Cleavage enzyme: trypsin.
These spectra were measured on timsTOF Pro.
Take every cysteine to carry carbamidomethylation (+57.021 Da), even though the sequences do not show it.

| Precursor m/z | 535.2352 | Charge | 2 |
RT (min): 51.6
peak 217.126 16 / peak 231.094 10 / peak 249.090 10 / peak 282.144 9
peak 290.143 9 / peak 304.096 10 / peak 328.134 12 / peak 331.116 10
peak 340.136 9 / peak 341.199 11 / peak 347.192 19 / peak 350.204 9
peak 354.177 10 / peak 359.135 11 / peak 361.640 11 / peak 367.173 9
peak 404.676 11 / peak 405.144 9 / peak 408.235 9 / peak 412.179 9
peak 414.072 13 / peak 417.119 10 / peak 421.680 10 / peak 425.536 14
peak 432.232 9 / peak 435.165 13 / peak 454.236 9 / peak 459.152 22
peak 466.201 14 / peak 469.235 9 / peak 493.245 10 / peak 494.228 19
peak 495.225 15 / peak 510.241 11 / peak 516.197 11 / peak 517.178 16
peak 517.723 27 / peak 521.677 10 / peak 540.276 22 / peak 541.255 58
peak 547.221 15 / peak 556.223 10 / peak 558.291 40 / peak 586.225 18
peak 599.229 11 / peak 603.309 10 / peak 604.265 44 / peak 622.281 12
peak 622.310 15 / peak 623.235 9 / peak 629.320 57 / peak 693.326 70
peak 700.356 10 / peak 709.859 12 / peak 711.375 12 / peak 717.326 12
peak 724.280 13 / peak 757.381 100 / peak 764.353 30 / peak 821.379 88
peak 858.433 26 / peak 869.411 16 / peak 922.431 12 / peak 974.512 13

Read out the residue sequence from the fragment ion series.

The precursor's neutral mass is 1068.456 Da, given m/z 535.2352 and charge 2+.

y series, read from the C-terminus, starting from water plus a proton (19.018):
y? 347.192: +328.174 = residues left unassigned
y? 494.228: +147.036 = M(+15.99)
y? 622.281: +128.053 = Q
y? 693.326: +71.045 = A
y? 764.353: +71.027 = A
y? 821.379: +57.026 = G
y? 922.431: +101.052 = T
What remains between the final y ion and the whole peptide (MH+)? 147.03 = M(+15.99)

Partial sequence: M[Oxidation]TGAAQM[Oxidation]{328.174}.

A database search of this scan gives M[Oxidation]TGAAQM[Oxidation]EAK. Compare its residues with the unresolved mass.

328.174: EAK, 328.175 by calculation
Calculated mass 1068.458 Da; observed 1068.456 Da.

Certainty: 99%
Assignments: y8-CH4SO = 757.381; y8 = 821.379; y6 = 693.326; y5-CH4SO = 558.291; y7 = 764.353; y9-CH4SO = 858.433; y3 = 347.192; y4 = 494.228; y9 = 922.431; y5 = 622.281; b4-H2O = 359.135; b2 = 249.090; int(QM[Oxidation]E) = 405.144